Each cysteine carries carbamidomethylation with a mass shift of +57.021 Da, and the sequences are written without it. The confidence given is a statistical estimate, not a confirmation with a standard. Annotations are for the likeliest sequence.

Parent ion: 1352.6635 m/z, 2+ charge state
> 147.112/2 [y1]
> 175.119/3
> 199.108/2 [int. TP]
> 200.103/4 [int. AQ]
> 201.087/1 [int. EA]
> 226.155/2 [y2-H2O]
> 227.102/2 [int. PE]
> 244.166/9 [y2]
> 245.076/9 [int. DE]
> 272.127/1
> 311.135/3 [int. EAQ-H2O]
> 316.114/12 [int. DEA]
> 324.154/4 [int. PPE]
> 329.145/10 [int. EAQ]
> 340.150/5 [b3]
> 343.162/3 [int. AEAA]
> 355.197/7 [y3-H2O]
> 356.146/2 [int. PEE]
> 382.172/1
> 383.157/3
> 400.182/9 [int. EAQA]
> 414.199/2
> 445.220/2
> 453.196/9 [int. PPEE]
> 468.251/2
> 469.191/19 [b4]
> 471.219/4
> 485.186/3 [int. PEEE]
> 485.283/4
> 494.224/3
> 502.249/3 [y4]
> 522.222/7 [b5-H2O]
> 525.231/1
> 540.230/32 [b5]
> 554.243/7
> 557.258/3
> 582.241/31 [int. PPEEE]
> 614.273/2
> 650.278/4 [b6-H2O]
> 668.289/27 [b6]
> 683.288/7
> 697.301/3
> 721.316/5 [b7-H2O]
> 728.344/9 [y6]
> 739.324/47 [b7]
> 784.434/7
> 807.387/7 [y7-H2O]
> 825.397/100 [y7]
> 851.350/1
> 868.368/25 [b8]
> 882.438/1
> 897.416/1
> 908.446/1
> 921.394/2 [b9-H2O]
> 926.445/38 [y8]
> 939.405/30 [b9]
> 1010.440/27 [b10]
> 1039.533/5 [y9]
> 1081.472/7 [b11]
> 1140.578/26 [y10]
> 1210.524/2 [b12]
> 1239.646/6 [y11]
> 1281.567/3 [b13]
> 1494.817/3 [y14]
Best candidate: [-17.0265]-QLDEAQAEAAAEAALVTITPPEEEPK (confidence 99%)
Mods: cyclisation to pyroglutamate on the N-terminus
Formula: C117H186N28O45
Calculated mass: 2703.3127 Da
Precursor mass error: -0.1 ppm
Explained intensity: 90%
Bond coverage: 20 of 25
Protein's organism: Spodoptera frugiperda
Neutral mass: 2703.312 Da
Residues the ladder does not order: Q1-D3, A14-L15, P21-E22

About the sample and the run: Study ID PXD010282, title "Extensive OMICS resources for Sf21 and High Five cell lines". The study's record names Spodoptera frugiperda and Trichoplusia ni. Experimental condition: strain: Sf21; material: cells; extract: tryptic peptides, high pH reversed-phase prefractionated; method: MaxQuant Andromeda peak list, HCD FTMS. The sample was digested using trypsin. Fragment m/z values are singly charged equivalents where a charge could be assigned, and as recorded otherwise.